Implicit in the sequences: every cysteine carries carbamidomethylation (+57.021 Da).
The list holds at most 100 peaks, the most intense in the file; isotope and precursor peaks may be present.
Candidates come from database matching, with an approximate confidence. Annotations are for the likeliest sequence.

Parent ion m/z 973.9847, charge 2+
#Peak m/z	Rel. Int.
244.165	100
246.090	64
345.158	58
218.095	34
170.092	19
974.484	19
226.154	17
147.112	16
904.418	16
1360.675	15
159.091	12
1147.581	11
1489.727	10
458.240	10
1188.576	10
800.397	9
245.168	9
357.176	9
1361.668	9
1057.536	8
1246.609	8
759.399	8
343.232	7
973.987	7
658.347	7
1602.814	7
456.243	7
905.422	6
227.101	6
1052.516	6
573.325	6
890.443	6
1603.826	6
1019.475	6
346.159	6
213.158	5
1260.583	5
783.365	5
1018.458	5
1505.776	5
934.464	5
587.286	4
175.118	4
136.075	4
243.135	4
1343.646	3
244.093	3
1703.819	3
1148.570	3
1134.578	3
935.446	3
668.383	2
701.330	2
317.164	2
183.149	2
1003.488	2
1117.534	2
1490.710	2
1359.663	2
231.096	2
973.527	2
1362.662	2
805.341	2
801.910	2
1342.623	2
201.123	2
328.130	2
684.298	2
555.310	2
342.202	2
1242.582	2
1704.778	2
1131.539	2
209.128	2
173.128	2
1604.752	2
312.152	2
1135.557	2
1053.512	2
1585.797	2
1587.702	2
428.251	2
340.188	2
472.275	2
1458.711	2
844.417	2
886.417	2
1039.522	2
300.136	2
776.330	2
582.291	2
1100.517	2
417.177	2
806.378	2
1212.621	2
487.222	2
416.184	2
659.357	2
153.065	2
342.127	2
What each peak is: y1 at 147.112 | y2 at 244.165 | y3 at 343.232 | y4 at 472.275 | y5 at 573.325 | y6 at 759.399 | y7 at 890.443 | y8 at 1019.475 | y9 at 1147.581 | y11 at 1360.675 | y12 at 1489.727 | y13 at 1602.814 | y13^2+ at 801.910 | b2 at 246.090 | b3 at 345.158 | b4 at 458.240 | b5 at 587.286 | b6 at 701.330 | b7 at 800.397 | b9 at 1057.536 | b10 at 1188.576 | b13 at 1604.752 | b14 at 1703.819 | y2-H2O at 226.154 | y5-H2O at 555.310 | y11-NH3 at 1343.646 | y13-NH3 at 1585.797 | b3-NH3 at 328.130 | b6-NH3 at 684.298 | b7-NH3 at 783.365 | b8-NH3^2+ at 456.243 | b9-H2O at 1039.522 | b13-NH3 at 1587.702 | a2 at 218.095 | a3 at 317.164 | prec^2+ at 973.987 | VL internal at 213.158 | TE internal at 231.096 | LE internal at 243.135 | EN internal at 244.093 | VLE internal at 342.202 | LEN internal at 357.176 | WTE internal at 417.177 | immonium W at 159.091 | y2 isotope at 245.168 | b3 isotope at 346.159 | y11 isotope at 1361.668 | y11 2nd isotope at 1362.662 | y13 isotope at 1603.826
ID: NMVLENVKEMWTEVPK, near certain
PTMs: none; Molecular formula: C86H139N21O26S2; Error: -4.8 ppm; Cleavages seen: 14 of 15; Neutral mass: 1945.955 Da

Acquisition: Sampled organism(s): Homo sapiens. The sample: clinical group: rheumatoid arthritis; material: CD4+ T cells; treatment: tocilizumab; time: 4 months; method: LC-MS/MS Q Exactive. Peptide fragmentation: HCD.